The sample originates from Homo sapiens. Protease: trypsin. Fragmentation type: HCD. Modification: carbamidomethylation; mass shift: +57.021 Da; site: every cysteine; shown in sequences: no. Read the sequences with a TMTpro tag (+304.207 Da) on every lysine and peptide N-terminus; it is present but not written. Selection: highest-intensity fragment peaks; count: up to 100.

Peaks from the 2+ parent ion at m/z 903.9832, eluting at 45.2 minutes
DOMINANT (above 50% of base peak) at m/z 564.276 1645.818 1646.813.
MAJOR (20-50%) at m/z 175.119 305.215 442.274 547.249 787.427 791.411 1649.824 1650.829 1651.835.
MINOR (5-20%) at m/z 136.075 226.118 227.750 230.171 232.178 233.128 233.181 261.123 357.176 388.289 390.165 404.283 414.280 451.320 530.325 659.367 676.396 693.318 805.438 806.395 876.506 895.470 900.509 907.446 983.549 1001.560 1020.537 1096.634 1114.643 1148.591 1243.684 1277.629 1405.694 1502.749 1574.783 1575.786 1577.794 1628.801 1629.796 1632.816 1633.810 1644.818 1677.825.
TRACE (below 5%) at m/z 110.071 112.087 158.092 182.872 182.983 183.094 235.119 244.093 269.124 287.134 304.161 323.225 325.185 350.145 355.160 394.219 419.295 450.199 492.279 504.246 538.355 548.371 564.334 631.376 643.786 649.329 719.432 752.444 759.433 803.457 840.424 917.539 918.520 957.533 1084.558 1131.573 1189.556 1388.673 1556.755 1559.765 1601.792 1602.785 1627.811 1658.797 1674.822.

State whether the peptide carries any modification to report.
Nope.

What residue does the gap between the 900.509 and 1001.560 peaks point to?
gap=101.051; residue=threonine (T); residue mass=101.048

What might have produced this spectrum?
PQEQLTLEPYER
Confidence: near certain, 99%

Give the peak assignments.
{"y4": 564.276, "y1": 175.119, "tag ion": 305.215, "y4-NH3": 547.249, "b4": 787.427, "y9": 1148.591, "b3": 659.367, "b5": 900.509, "y10": 1277.629, "y7": 907.446, "b6": 1001.560, "b8": 1243.684, "y5": 693.318, "y6": 806.395, "b2": 530.325, "y8": 1020.537, "b7": 1114.643, "immonium Y": 136.075, "b6-H2O": 983.549, "b7-H2O": 1096.634, "parent-NH3++": 895.470, "int(EPY)": 390.165, "y11": 1405.694, "y1-NH3": 158.092, "a4": 759.433, "a3": 631.376, "y3-NH3": 450.199, "immonium R-NH3": 112.087, "y11-NH3": 1388.673, "y9-NH3": 1131.573, "y2": 304.161, "y2-NH3": 287.134}

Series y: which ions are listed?
y1, y2, y4, y5, y6, y7, y8, y9, y10 and y11.

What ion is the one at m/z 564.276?
The peak at m/z 564.276 is the ion y4, which here means the last 4 residues (PYER), charge 1+.